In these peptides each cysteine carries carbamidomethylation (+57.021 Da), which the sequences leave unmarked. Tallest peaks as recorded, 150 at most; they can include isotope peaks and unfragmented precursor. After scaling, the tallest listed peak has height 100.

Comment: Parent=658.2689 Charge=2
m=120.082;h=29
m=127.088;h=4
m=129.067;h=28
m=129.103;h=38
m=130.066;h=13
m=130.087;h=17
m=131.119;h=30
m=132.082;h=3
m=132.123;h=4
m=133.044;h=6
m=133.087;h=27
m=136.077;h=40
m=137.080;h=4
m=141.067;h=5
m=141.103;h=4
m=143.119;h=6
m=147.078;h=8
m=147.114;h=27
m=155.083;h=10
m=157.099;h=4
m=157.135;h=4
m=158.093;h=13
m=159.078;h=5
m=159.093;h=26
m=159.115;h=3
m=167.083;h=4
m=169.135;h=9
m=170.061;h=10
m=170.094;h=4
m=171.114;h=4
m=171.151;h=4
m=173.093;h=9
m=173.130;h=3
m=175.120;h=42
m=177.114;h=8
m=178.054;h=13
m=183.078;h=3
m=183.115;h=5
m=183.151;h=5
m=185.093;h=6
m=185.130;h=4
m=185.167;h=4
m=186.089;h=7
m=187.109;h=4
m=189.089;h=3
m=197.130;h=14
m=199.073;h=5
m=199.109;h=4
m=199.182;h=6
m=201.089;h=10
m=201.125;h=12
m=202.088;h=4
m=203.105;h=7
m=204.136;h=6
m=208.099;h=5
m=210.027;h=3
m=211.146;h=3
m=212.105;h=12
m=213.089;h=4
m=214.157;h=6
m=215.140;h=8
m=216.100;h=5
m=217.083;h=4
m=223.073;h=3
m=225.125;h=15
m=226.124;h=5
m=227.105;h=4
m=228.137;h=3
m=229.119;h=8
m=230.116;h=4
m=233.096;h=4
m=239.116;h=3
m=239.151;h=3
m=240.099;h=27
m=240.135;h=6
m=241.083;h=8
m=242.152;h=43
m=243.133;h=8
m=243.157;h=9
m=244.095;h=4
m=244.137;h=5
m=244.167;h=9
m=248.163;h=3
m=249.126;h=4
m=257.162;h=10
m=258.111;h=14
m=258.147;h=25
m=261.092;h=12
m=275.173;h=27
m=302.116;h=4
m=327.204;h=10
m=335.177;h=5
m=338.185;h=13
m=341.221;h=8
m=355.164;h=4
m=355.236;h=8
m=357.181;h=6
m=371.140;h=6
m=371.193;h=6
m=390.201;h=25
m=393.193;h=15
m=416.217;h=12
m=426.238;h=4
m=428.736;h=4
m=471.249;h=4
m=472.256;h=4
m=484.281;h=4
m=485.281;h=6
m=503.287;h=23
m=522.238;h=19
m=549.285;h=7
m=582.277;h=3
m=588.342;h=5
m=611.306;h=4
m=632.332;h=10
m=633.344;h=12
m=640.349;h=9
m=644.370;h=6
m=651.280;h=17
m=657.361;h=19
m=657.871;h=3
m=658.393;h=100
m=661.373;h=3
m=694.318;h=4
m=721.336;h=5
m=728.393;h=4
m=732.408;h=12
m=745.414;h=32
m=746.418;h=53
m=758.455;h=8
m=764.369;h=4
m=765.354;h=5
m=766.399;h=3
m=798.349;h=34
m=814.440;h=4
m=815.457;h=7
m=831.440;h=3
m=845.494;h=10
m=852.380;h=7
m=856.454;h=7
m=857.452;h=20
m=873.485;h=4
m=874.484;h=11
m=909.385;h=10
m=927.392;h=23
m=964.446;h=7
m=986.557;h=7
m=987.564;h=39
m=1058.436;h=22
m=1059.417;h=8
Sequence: EQMEFEESMR
Probability correct: 0.99
Alternatives: none in contention
Theoretical neutral mass: 1314.5220 Da
Precursor error: +0.9 ppm
Matched intensity: 17%
Backbone bonds with an ion: 7 of 9
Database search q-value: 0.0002
Species: Homo sapiens
Order not shown by the fragments: E1-Q2, S8-M9
Peaks accounted for: {"120.082": "immonium F", "158.093": "y1-NH3+", "175.120": "y1+", "230.116": "a2+", "240.099": "b2-H2O+", "241.083": "b2-NH3+", "258.111": "b2+", "371.140": "b3-H2O+", "393.193": "y3+", "522.238": "y4+", "651.280": "y5+", "798.349": "y6+", "909.385": "y7-H2O+", "927.392": "y7+", "1058.436": "y8+"}

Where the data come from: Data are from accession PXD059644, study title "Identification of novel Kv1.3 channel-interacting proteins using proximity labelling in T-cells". Taxonomy: Homo sapiens. Conditions of this sample: strain: Jurkat clone E6-1; material: cells; medium: RPMI-1640 with 10% FBS. Peptides were produced with trypsin as the protease. Analysis was carried out on Q Exactive. Note that fragments of known charge are reported as if singly charged.